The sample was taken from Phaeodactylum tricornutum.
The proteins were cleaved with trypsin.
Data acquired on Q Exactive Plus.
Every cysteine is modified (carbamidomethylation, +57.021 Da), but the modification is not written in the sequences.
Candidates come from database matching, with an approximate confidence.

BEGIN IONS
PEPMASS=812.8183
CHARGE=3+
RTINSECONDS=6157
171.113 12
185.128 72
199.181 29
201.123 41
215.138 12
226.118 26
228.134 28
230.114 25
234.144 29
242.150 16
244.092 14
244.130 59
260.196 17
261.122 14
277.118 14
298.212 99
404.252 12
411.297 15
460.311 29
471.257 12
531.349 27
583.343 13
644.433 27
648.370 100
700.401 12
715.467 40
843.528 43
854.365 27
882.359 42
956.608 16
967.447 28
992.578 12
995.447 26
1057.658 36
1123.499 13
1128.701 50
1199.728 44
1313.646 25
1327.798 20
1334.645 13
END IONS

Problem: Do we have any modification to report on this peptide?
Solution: No, nothing to report.

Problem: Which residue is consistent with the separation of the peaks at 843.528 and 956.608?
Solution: gap=113.080; residue=leucine or isoleucine (L/I); residue mass=113.084

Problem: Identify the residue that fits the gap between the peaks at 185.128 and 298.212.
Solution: The gap equals 113.084 and corresponds to leucine or isoleucine (L/I), which has a residue mass of 113.084.

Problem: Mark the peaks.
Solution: 171.113 is internal VA; 185.128 is b2; 201.123 is internal TV; 215.138 is internal TL; 226.118 is internal AAT-H2O; 228.134 is internal VQ; 242.150 is internal LQ; 244.130 is internal AAT; 260.196 is y2; 298.212 is b3; 411.297 is b4; 460.311 is y4; 531.349 is y5; 644.433 is y6; 715.467 is y7; 843.528 is y8; 956.608 is y9; 992.578 is b11-H2O; 1057.658 is y10; 1128.701 is y11; 1199.728 is y12; 1327.798 is y13

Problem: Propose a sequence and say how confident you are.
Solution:
1. AIIIEGVAATAVQAATLQALATVLK [99%]

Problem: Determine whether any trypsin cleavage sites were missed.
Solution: No, none.

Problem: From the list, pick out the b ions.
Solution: b2, b3 and b4.